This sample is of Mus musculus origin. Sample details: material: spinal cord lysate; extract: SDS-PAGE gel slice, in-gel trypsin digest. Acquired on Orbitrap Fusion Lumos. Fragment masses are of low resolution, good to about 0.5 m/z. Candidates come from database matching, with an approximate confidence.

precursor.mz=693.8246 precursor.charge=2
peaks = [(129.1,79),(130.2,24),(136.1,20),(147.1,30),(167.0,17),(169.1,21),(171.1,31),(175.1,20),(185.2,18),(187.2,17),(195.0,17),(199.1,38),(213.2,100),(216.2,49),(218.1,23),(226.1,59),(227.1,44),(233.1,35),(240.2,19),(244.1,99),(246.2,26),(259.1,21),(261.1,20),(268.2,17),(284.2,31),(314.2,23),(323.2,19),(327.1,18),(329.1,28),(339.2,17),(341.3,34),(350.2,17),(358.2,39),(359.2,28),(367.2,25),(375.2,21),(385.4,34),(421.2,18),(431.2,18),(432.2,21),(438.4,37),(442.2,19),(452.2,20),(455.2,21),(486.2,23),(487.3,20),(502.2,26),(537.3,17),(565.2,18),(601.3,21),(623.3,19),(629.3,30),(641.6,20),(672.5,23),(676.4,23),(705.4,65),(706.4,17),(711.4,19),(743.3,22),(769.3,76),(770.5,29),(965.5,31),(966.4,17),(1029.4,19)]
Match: NENPYPAVAM[+15.9949]HK 0.99
Modifications: oxidation on M10
Precursor error: -3.7 ppm
Backbone bonds with an ion: 10 of 11
Organism: Mus musculus
Order not fixed by the main ion series: N1-E2
Fragment ions:
y1-H2O: 129.1
immonium Y: 136.1
y1: 147.1
a2: 216.2
b2-H2O: 226.1
b2: 244.1
y2: 284.2
b3: 358.2
y7 2+: 385.4
y3: 431.2
b4: 455.2
y4: 502.2
y5: 601.3
y6: 672.5
y7: 769.3
y7 isotope: 770.5
y9: 1029.4